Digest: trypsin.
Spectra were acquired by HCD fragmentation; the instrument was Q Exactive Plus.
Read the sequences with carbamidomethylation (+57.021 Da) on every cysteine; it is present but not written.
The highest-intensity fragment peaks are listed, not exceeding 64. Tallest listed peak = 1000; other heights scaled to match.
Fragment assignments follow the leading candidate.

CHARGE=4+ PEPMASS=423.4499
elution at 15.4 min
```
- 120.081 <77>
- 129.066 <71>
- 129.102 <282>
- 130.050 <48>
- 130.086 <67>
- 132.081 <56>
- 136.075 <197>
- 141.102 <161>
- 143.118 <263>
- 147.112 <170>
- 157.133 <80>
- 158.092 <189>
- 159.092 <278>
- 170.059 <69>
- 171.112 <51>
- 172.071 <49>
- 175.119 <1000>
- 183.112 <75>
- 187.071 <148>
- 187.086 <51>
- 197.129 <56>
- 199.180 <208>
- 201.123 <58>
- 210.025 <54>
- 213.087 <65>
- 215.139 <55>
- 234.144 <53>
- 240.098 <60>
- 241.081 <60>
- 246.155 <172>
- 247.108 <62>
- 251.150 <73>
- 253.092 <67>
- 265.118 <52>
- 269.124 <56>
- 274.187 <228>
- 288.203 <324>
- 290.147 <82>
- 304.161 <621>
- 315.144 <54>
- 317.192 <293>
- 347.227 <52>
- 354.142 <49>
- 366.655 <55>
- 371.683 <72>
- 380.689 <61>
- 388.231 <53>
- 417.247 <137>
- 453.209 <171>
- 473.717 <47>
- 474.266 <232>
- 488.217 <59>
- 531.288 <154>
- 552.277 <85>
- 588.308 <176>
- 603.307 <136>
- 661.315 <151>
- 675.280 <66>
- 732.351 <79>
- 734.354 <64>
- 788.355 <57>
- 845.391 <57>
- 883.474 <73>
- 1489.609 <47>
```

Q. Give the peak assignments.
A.
ion	m/z
y1-NH3	158.09
int(GGG)	172.07
y1	175.12
b2	251.15
y2	304.16
y3	417.25
y4	474.27
y5	531.29
y6	588.31
b6	675.28
b8	845.39

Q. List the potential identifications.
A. IHDHDGLGEEGGGIER
ID confidence: 99%

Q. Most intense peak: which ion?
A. Assignment for m/z 175.119: y1, i.e. the last residue (R), charge 1+.